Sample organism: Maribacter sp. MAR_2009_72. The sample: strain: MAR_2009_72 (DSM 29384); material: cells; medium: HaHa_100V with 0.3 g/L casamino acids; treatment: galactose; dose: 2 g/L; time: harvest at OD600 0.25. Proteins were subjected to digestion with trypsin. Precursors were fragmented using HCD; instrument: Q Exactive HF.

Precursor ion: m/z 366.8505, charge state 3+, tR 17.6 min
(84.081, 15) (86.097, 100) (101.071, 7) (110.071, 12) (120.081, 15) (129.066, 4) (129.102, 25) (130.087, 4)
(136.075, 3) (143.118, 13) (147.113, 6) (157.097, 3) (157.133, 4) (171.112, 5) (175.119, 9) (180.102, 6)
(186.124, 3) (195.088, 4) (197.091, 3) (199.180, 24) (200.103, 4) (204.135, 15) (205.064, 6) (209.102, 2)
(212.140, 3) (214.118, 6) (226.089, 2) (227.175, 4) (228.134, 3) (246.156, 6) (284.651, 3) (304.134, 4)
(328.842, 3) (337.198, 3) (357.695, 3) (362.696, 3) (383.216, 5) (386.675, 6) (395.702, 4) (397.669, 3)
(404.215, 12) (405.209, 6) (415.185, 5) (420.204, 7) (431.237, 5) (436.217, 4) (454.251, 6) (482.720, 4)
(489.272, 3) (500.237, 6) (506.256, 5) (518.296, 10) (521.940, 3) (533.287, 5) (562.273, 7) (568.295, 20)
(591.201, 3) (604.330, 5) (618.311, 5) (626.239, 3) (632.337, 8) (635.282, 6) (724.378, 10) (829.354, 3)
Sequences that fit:
1. VGIGHGQMDGK (99%)
Modified residues: none | Mass error: +0.8 ppm | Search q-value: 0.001 | Neutral mass: 1097.530 Da | Order taken from the database: G6-D9
Matched peaks: imm. K-NH3 84.081; imm. L/I 86.097; imm. Q 101.071; imm. H 110.071; a2 129.102; y1-NH3 130.087; y1 147.113; b2 157.097; y2-H2O 186.124; y2 204.135; internal-GIG 228.134; y7++ 386.675; y8++ 415.185; y10++ 500.237; y6 635.282